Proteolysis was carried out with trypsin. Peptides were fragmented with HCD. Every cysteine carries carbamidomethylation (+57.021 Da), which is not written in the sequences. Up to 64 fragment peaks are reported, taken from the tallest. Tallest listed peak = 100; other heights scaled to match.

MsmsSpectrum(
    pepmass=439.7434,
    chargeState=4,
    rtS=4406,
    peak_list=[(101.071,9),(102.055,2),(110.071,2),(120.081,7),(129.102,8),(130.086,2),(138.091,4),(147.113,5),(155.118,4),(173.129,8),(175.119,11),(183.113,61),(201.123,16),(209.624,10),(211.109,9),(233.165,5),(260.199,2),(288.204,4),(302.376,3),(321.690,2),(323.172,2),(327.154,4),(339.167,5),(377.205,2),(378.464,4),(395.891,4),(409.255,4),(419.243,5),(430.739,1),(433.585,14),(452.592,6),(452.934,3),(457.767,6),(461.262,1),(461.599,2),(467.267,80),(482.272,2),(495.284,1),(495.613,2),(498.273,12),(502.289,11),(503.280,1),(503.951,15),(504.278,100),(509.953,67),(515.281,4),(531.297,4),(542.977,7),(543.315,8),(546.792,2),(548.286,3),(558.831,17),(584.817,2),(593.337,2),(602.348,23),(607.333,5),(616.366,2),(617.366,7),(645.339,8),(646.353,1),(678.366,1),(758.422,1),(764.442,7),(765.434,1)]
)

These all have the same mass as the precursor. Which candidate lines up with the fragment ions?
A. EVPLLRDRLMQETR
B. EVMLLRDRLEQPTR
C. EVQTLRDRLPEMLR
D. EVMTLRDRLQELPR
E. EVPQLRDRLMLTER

C, that is, EVQTLRDRLPEMLR.

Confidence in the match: 99%
Explained peaks: imm(Q) (101.071), a1 (102.055), y1 (175.119), a2 (201.123), b2-18 (211.109), y2 (288.204), y5^2 (323.172), b3-18 (339.167), y9^3 (395.891), y3 (419.243), y10^3 (433.585), y7^2 (457.767), y11^3 (467.267), int DRLP (482.272), y12^3 (509.953), y8^2 (515.281), y13^3 (542.977), y13^3 isotope (543.315), y4 (548.286), y9-17^2 (584.817), y9^2 (593.337), y5 (645.339), y6 (758.422)